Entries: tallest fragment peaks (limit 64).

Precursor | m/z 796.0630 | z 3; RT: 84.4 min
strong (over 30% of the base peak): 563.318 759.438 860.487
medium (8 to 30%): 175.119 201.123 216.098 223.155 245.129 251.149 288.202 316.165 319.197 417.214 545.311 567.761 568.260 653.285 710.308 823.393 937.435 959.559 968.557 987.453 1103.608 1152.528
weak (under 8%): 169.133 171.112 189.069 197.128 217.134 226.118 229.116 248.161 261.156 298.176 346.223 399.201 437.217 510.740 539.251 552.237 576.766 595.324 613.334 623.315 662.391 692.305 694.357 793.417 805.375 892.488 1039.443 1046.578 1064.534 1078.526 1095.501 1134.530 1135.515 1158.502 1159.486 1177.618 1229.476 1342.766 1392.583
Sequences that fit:
1) IGEHDTGLNTGGMGSVTPVPFATK (prob. 0.99)
Molecular formula: C103H164N28O35S; Precursor error: +1.6 ppm; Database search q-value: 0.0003
Peaks accounted for: y2 at 248.161 | y3 at 319.197 | y5 at 563.318 | y6 at 662.391 | y7 at 759.438 | y8 at 860.487 | y9 at 959.559 | y10 at 1046.578 | y11 at 1103.608 | b2 at 171.112 | b4 at 437.217 | b5 at 552.237 | b6 at 653.285 | b7 at 710.308 | b8 at 823.393 | b9 at 937.435 | b11 at 1095.501 | b12 at 1152.528 | b12^2+ at 576.766 | y5-H2O at 545.311 | b7-H2O at 692.305 | b8-H2O at 805.375 | b10-H2O^2+ at 510.740 | b11-H2O^2+ at 539.251 | b12-H2O^2+ at 567.761 | PV-CO internal at 169.133 | GM internal at 189.069 | PV internal at 197.128 | VT internal at 201.123 | NT internal at 216.098 | PF-CO internal at 217.134 | PF internal at 245.129 | VTP internal at 298.176 | PFA internal at 316.165 | PFAT internal at 417.214 | PVPFAT internal at 613.334 | b12-H2O^2+ isotope at 568.260

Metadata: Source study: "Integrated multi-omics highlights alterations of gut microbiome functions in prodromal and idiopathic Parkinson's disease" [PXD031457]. Conditions of this sample: organism: human gut metagenome; material: feces. Protease for the digest: trypsin. Measured on Q Exactive HF.